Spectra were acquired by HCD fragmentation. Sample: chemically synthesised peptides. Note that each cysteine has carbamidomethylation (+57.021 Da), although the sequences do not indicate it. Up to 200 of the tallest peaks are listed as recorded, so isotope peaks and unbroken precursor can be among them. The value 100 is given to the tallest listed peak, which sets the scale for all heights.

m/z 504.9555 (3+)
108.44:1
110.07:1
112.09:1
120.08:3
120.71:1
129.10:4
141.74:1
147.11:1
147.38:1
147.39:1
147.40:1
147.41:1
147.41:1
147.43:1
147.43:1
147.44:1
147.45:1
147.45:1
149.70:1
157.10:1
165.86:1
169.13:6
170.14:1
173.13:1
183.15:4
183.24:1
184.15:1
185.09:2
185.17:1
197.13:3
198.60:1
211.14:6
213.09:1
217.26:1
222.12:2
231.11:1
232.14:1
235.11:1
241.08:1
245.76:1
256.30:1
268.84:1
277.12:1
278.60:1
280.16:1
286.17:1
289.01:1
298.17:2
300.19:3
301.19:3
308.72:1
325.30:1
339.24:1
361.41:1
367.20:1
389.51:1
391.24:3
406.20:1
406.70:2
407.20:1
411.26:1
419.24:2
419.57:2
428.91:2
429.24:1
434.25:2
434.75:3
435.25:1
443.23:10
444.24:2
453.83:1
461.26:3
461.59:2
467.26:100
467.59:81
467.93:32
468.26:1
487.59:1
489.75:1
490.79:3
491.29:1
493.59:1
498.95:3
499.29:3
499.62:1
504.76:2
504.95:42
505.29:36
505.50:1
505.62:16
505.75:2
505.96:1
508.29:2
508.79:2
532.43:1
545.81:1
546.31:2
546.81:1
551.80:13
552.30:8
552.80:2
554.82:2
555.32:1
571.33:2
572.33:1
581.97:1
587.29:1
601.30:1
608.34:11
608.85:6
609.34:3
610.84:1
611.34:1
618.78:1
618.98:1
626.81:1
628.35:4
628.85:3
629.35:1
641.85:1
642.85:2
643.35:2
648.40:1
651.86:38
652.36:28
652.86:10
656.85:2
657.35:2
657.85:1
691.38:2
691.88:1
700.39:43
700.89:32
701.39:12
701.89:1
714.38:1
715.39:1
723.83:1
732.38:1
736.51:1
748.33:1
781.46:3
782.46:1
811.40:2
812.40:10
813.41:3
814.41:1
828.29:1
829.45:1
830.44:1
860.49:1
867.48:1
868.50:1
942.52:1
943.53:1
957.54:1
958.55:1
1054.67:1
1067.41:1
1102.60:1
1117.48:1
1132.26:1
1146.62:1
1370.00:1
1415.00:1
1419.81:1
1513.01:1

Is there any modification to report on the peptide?
No, nothing to report.

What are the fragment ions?
232.14 y(2)
443.23 y(4)
222.12 y(4)^2+
571.33 y(5)
286.17 y(5)^2+
781.46 y(7)
391.24 y(7)^2+
868.50 y(8)
434.75 y(8)^2+
508.29 y(9)^2+
1102.60 y(10)
551.80 y(10)^2+
608.34 y(11)^2+
651.86 y(12)^2+
700.39 y(13)^2+
467.26 y(13)^3+
211.14 b(2)
298.17 b(3)
411.26 b(4)
829.45 b(8)
942.52 b(9)
642.85 y(12)-H2O^2+
691.38 y(13)-H2O^2+
280.16 b(3)-H2O
714.38 b(7)-H2O
183.15 a(2)
498.95 precursor-H2O^3+
504.95 precursor^3+
157.10 int PS-CO
185.09 int PS
235.11 int SF
339.24 int PLK
112.09 imm(R-NH3)
120.08 imm(F)
184.15 a(2) isotope
444.24 y(4) isotope
467.59 y(13)^3+ isotope
467.93 y(13)^3+ 2nd isotope
468.26 y(13)^3+ 3rd isotope
499.29 precursor-H2O^3+ isotope
499.62 precursor-H2O^3+ 2nd isotope
505.29 precursor^3+ isotope
505.62 precursor^3+ 2nd isotope
505.96 precursor^3+ 3rd isotope
552.30 y(10)^2+ isotope
552.80 y(10)^2+ 2nd isotope
572.33 y(5) isotope
608.85 y(11)^2+ isotope
609.34 y(11)^2+ 2nd isotope
643.35 y(12)-H2O^2+ isotope
652.36 y(12)^2+ isotope
652.86 y(12)^2+ 2nd isotope
691.88 y(13)-H2O^2+ isotope
700.89 y(13)^2+ isotope
701.39 y(13)^2+ 2nd isotope
701.89 y(13)^2+ 3rd isotope
782.46 y(7) isotope
943.53 b(9) isotope

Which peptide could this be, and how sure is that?
IPSLSFSPLKPNGR, secure, 99%